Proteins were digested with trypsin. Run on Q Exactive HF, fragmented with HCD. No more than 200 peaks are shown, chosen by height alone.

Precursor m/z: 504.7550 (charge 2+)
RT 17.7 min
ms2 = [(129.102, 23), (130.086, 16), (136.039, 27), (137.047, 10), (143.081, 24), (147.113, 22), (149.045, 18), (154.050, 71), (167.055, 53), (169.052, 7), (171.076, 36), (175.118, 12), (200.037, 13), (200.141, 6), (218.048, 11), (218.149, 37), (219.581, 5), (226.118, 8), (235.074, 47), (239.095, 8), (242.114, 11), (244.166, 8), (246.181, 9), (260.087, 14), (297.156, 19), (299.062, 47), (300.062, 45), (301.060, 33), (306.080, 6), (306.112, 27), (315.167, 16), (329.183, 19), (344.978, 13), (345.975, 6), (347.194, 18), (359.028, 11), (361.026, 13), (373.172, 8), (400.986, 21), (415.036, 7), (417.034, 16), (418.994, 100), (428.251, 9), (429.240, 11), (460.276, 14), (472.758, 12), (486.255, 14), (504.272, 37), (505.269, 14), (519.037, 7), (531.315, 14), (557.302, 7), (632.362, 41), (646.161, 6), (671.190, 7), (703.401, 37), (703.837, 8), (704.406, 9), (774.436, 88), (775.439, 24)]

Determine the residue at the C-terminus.
K, that is, lysine.

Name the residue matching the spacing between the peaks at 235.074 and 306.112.
The step is 71.038; alanine (A) has residue mass 71.037 and matches it.

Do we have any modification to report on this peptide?
Yes. To be listed: oxidation on M2.

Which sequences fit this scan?
SM(ox)AATAIEAK
Probability: 0.99

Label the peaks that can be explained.
129.102 y_1-H2O
130.086 y_1-NH3
147.113 y_1
171.076 b_2-CH4SO
200.141 y_2-H2O
218.149 y_2
235.074 b_2
242.114 b_3-CH4SO
306.112 b_3
315.167 int. AATA
329.183 y_3-H2O
347.194 y_3
460.276 y_4
472.758 p-CH4SO++
531.315 y_5
632.362 y_6
703.401 y_7
704.406 y_7 isotope
774.436 y_8
775.439 y_8 isotope

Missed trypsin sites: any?
No, none.

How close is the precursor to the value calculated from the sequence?
That is an error of -0.3 ppm, since the calculated m/z is 504.7551.